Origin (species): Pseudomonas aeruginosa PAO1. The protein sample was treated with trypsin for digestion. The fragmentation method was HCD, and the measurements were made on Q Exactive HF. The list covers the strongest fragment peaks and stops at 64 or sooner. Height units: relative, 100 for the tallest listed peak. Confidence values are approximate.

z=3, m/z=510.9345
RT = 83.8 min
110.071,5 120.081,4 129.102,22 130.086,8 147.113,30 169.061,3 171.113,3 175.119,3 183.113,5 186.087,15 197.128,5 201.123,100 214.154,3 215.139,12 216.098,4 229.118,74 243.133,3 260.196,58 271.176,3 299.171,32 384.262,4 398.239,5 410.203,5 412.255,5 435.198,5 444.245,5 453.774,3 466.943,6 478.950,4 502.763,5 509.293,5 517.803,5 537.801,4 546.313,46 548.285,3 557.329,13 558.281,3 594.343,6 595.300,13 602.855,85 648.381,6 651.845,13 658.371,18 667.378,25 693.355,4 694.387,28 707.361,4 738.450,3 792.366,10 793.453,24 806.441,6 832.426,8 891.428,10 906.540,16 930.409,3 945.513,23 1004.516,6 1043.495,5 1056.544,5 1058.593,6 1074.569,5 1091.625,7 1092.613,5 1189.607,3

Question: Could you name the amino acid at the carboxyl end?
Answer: Lysine (K).

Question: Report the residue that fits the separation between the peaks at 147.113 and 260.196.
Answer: The step is 113.083; leucine or isoleucine (L/I) has residue mass 113.084 and matches it.

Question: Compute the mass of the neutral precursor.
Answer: Take the m/z, subtract 1.00728, multiply what remains by 3, and you get 1529.782 Da.

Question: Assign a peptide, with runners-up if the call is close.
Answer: VELGQIVHLS(ph)DLK
Assignment confidence: 0.99

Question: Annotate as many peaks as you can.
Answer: {"imm H": 110.071, "y1-18": 129.102, "y1-17": 130.086, "y1": 147.113, "internal LG": 171.113, "internal GQ": 186.087, "a2": 201.123, "internal EL-28": 215.139, "b2": 229.118, "internal EL": 243.133, "y2": 260.196, "internal LGQ": 299.171, "internal GQIV": 398.239, "internal LGQI": 412.255, "y4-98": 444.245, "y8-98(2+)": 453.774, "y8(2+)": 502.763, "y9-98(2+)": 517.803, "y10-98(2+)": 546.313, "y5-98": 557.329, "y9-17(2+)": 558.281, "y10(2+)": 595.300, "y11-98(2+)": 602.855, "y11(2+)": 651.845, "y12-98(2+)": 667.378, "y6-98": 694.387, "y12-18(2+)": 707.361, "y6": 792.366, "y7-98": 793.453, "y7": 891.428, "y8-98": 906.540, "y8": 1004.516, "b10-98": 1058.593, "y10-98": 1091.625, "y10": 1189.607}

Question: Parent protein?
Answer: Large ribosomal subunit protein bL25 (rplY, Q9HVC4), residues 154 to 166.

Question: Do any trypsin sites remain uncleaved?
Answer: None were missed.

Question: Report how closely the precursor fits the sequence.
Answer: The calculated m/z equals 510.9358; accordingly, the error equals -2.5 ppm.

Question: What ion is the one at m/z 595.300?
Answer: The ion y10(2+) accounts for m/z 595.300: the last 10 residues (GQIVHLSDLK), charge 2+.